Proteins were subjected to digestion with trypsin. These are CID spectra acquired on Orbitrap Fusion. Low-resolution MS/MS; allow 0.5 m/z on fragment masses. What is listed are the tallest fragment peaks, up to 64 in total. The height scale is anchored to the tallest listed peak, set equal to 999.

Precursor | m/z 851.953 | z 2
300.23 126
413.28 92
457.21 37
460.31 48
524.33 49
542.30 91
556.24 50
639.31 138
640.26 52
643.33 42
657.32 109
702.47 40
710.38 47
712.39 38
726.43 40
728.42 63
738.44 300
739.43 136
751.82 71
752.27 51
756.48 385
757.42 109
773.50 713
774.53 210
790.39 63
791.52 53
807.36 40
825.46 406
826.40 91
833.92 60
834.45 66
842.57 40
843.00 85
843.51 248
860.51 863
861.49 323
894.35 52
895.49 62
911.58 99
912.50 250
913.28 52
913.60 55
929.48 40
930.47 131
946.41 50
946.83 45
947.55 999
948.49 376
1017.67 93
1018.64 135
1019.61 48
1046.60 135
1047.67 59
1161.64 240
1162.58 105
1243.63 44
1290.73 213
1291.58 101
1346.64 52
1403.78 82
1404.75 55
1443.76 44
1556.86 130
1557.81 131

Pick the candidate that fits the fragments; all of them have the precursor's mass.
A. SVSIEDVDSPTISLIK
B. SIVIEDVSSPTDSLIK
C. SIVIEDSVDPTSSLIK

B; SIVIEDVSSPTDSLIK. b and y ions matched in the spectrum: 4 for A, 20 for B and 16 for C.

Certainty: almost certain
Peak assignments: b3 = 300.23, b4 = 413.28, y4 = 460.31, b5-H2O = 524.33, b5 = 542.30, b6-H2O = 639.31, b6-H2O iso1 = 640.26, b6 = 657.32, y13²⁺ = 702.47, a7 = 728.42, b7-H2O = 738.44, b7-H2O iso1 = 739.43, b7 = 756.48, b7 iso1 = 757.42, y7 = 773.50, y7 iso1 = 774.53, b8-H2O = 825.46, b8-H2O iso1 = 826.40, y8-H2O = 842.57, prec-H2O²⁺ = 843.00, y8 = 860.51, y8 iso1 = 861.49, b9-H2O = 912.50, y9-H2O = 929.48, b9 = 930.47, y9 = 947.55, y9 iso1 = 948.49, y10 = 1046.60, y10 iso1 = 1047.67, y11 = 1161.64, y11 iso1 = 1162.58, b12 = 1243.63, y12 = 1290.73, y12 iso1 = 1291.58, y13 = 1403.78, y13 iso1 = 1404.75, b14 = 1443.76, b15 = 1556.86, b15 iso1 = 1557.81